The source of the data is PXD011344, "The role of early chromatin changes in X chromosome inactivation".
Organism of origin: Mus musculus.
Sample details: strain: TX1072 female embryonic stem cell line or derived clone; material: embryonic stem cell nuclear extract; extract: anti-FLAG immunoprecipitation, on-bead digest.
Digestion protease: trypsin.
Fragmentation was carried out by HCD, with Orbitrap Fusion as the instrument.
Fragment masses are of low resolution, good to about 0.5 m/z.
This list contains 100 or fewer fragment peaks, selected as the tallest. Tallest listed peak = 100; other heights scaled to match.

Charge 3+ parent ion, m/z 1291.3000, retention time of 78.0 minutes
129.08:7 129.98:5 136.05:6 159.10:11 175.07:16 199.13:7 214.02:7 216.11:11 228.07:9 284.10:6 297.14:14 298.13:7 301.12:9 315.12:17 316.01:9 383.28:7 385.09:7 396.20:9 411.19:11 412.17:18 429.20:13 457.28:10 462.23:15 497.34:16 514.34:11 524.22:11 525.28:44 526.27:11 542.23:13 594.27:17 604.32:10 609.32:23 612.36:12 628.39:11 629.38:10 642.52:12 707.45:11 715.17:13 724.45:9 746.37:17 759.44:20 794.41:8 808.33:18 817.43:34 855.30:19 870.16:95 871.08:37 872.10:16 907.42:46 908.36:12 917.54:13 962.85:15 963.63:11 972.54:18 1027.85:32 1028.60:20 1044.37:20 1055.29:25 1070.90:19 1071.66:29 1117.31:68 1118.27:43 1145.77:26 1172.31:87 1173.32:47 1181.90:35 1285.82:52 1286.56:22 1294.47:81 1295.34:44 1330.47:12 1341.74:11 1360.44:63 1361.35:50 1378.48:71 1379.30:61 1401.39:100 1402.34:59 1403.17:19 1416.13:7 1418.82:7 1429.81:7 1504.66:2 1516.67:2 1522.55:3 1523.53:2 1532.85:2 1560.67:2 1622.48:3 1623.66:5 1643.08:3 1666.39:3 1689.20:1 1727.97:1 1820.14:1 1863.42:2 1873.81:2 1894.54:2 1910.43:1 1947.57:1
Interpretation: QSVNISLSGCQPAPEGYSPTLQWQQQQVAHFSTVR
Chance of being right: 0.99
PTMs: none; Calculated mass: 3870.8748 Da; Explained intensity: 40%; Bond coverage: 17 of 34; Source protein: Gem-associated protein 2 (Gemin2, Q9CQQ4); Position in protein: 69-103
Peaks accounted for:
175.07  y1 +R
462.23  y4 +STV
609.32  y5 +F
746.37  y6 +H
817.43  y7 +A
715.17  y12^2
1027.85  y17^2
1070.90  y18^2 +S
1294.47  y22^2
1378.48  y24^2 +PA
1522.55  y27^2 +GCQ
1622.48  y29^2 +LS
216.11  b2 +QS
315.12  b3 +V
429.20  b4 +N
542.23  b5 +I
1117.31  b11
1286.56  b24^2
199.13  b2-NH3
297.14  b3-H2O
411.19  b4-H2O
412.17  b4-NH3
524.22  b5-H2O
525.28  b5-NH3
612.36  b6-NH3
724.45  b7-H2O
972.54  b10-NH3
1341.74  b25-H2O^2
1044.37  y9 or y28^3
1172.31  y10 or y20-H2O^2
136.05  Imm-Y
159.10  Imm-W
526.27  b5-NH3 isotope
1118.27  b11 isotope